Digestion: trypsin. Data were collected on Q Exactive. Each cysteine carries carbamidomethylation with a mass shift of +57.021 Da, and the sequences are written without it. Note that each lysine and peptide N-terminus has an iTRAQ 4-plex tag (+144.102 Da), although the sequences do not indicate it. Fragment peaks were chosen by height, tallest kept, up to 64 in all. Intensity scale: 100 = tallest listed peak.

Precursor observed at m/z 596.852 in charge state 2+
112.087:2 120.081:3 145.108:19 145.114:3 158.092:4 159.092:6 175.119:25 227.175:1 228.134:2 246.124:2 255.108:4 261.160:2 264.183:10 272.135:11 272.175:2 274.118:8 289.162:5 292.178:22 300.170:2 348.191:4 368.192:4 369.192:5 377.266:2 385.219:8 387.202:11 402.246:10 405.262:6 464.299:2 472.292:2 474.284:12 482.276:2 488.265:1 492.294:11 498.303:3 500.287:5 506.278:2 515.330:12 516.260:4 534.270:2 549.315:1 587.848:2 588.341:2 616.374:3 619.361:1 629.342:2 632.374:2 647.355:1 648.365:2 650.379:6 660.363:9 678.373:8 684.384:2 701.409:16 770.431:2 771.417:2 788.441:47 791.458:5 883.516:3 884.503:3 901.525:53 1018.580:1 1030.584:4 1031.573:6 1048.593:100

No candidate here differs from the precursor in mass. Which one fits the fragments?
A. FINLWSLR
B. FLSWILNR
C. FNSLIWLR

FLSWILNR, labeled B. A count of matched b and y ions gives 6 for A, 13 for B and 5 for C.

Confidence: confident
Matched peaks: 112.09: immonium R-NH3 | 120.08: immonium F | 145.11: cleaved tag | 158.09: y1-NH3 | 159.09: immonium W | 175.12: y1 | 227.18: int(IL) | 228.13: int(LN) | 246.12: int(SW-CO) | 264.18: a1 | 272.14: y2-NH3 | 272.18: int(WI-CO) | 274.12: int(SW) | 289.16: y2 | 292.18: b1 | 300.17: int(WI) | 369.19: int(LSW-H2O) | 377.27: a2 | 385.22: y3-NH3 | 387.20: int(LSW) | 402.25: y3 | 405.26: b2 | 464.30: a3 | 474.28: b3-H2O | 492.29: b3 | 498.30: y4-NH3 | 500.29: int(LSWI) | 515.33: y4 | 587.85: parent-H2O++ | 588.34: parent-NH3++ | 650.38: a4 | 660.36: b4-H2O | 678.37: b4 | 684.38: y5-NH3 | 701.41: y5 | 770.43: y6-H2O | 771.42: y6-NH3 | 788.44: y6 | 791.46: b5 | 883.52: y7-H2O | 884.50: y7-NH3 | 901.53: y7 | 1018.58: b7